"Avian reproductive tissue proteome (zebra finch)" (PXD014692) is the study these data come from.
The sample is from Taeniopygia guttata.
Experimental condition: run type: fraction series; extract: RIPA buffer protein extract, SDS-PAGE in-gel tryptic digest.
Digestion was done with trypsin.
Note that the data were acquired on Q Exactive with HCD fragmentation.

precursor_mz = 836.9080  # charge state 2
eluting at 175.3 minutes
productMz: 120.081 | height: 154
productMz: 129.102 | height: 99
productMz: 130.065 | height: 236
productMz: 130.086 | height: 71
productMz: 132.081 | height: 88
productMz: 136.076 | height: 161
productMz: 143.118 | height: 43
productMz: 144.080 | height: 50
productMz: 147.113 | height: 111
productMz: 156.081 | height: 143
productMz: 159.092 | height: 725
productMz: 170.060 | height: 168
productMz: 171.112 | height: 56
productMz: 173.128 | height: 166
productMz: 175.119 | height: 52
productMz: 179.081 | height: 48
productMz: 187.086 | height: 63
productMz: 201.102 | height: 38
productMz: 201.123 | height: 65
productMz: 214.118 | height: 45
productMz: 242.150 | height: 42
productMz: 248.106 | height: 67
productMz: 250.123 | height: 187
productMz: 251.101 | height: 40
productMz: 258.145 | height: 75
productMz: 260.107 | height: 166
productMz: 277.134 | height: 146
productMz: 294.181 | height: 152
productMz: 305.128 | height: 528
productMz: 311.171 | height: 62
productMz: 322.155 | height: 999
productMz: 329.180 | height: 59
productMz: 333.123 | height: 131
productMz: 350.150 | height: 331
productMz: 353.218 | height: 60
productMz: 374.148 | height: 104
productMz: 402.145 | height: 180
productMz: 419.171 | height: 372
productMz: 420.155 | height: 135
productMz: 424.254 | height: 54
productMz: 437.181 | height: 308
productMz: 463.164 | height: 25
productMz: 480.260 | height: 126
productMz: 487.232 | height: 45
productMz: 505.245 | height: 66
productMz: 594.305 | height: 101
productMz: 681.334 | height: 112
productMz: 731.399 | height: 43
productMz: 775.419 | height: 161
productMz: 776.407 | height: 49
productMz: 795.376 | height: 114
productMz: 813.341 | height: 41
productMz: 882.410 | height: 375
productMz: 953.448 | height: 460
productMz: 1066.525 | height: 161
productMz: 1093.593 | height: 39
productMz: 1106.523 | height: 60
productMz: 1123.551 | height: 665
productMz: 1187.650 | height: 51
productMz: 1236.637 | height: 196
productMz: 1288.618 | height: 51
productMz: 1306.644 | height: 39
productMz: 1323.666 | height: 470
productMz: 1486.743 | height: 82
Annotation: y1 at 147.113 | y2 at 294.181 | y3 at 480.260 | y4 at 594.305 | y5 at 681.334 | y6 at 795.376 | y7 at 882.410 | y8 at 953.448 | y9 at 1066.525 | y10 at 1123.551 | y11 at 1236.637 | y12 at 1323.666 | y13 at 1486.743 | b2 at 350.150 | b3 at 437.181 | y1-H2O at 129.102 | y1-NH3 at 130.086 | y10-NH3 at 1106.523 | y12-NH3 at 1306.644 | b3-H2O at 419.171 | a2 at 322.155 | int(IG-CO) at 143.118 | int(IG) at 171.112 | int(SI-CO) at 173.128 | int(SI) at 201.123 | int(GLA) at 242.150 | int(YS) at 251.101 | int(SIG) at 258.145 | int(GLAS) at 329.180 | immonium F at 120.081 | immonium Y at 136.076 | immonium W at 159.092
Shortlist:
1) WYSIGLASNSNWFK 0.99
Chemical formula: C80H109N19O21 | Explained intensity: 68% | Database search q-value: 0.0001 | From protein: Prostaglandin-H2 D-isomerase (C8G, A0A674H4W7) | Protein positions: 60-73